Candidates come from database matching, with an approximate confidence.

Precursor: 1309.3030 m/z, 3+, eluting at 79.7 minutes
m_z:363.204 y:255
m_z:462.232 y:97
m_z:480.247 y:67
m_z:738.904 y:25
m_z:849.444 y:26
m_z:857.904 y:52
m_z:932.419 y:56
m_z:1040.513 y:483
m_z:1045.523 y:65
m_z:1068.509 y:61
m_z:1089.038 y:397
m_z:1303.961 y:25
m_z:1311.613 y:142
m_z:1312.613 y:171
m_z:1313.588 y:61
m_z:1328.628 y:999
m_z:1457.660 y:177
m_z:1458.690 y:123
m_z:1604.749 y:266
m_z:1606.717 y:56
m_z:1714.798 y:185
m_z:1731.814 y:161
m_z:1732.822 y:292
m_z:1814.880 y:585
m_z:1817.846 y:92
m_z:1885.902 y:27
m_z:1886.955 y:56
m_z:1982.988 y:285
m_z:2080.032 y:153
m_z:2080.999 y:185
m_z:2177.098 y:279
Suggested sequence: QPIGTSAQSTDKDYKEPPPAPLFEPGELSSWSFYR
Posterior probability: 90%
Chemical formula: C179H261N43O57; Calculated monoisotopic mass: 3924.8846 Da; Error: +0.6 ppm; Backbone bonds with an ion: 10 of 34; Order taken from the database: Q1-E16, P21-L22, P25-E27, S29-R35
Peak labels: 1328.628 is y11, 1814.880 is y15, 1040.513 is y18^2+, 1089.038 is y19^2+, 1732.822 is b16-17, 1982.988 is y17, 2177.098 is y19, 1604.749 is y13, 363.204 is int. PPPA, 1457.660 is y12, 1312.613 is b13-17, 1731.814 is b16-18, 2080.032 is y18, 1311.613 is b13-18, 480.247 is b5-17, 1045.523 is y8, 1068.509 is b11-18, 932.419 is y7, 1885.902 is y16

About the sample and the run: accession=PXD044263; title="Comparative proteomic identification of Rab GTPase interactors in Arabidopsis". Sample source (organism): Arabidopsis thaliana. Recorded for this sample: strain: Col-0; material: roots; treatment: naphthyl acetic acid; dose: 5 µM; time: 3 days after treatment (17 days growth); medium: 0.3x Murashige and Skoog, 1% sucrose, liquid; extract: anti-GFP co-immunoprecipitation of crosslinked microsomes. Proteins were cut into peptides with trypsin. Data were collected on Q Exactive.